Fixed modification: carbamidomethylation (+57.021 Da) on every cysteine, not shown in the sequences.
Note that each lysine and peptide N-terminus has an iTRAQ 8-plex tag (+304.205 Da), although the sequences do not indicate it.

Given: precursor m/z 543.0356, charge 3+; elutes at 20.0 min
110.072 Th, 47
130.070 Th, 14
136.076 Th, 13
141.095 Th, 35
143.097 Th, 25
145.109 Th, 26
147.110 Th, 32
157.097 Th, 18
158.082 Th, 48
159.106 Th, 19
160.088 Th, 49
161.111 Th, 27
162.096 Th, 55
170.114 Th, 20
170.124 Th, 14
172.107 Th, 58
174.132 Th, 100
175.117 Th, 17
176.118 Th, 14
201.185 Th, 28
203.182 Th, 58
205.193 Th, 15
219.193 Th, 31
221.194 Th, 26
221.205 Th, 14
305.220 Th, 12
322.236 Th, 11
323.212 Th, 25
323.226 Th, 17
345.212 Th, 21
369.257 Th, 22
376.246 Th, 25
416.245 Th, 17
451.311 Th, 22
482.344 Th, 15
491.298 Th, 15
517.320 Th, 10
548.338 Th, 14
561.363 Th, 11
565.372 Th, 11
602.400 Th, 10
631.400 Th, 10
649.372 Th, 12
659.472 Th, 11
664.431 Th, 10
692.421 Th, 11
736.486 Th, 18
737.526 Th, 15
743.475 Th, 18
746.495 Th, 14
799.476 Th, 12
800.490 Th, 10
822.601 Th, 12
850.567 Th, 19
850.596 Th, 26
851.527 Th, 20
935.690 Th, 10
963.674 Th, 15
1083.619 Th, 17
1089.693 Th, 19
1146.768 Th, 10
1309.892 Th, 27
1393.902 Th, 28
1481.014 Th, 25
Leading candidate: KLLAAAK (confidence 50%); or KILAAAK (confidence 25%)
These differ only by I and L, which have the same mass.
Observed mass: 1626.085 Da
Peak annotations (best match):
b2	850.596
b1 2+	369.257
y1	451.311
b3 2+	482.344
b1	737.526
b3	963.674
a2	822.601
y4	664.431
a3	935.690

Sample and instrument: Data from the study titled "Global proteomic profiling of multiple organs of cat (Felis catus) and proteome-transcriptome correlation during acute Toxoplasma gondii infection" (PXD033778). Taxonomy: Felis catus. Enzyme: trypsin. Acquired on TripleTOF 5600.